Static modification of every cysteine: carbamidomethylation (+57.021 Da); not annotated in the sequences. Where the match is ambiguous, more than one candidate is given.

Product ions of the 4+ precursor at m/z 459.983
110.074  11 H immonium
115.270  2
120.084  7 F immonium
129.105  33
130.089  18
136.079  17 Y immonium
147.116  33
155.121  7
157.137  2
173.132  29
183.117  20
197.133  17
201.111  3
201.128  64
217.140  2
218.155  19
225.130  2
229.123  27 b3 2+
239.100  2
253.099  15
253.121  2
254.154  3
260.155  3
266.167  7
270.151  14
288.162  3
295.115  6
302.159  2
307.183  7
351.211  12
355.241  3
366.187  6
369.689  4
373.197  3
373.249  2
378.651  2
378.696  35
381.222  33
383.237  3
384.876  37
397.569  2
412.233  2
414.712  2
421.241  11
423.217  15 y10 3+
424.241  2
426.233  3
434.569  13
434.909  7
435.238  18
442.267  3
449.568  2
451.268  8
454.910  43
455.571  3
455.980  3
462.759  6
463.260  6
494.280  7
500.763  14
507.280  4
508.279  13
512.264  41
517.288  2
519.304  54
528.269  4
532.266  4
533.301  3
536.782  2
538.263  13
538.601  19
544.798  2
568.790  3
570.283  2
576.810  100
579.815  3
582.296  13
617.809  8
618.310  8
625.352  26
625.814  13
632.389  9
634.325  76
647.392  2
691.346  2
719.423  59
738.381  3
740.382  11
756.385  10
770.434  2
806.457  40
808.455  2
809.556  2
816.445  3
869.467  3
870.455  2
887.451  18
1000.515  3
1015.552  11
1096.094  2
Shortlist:
  (carb)-WARLDHKFDLMYAK	uncertain, 60%
  none of these	uncertain, 40%

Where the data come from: The biological source of the sample is Homo sapiens. These are HCD spectra.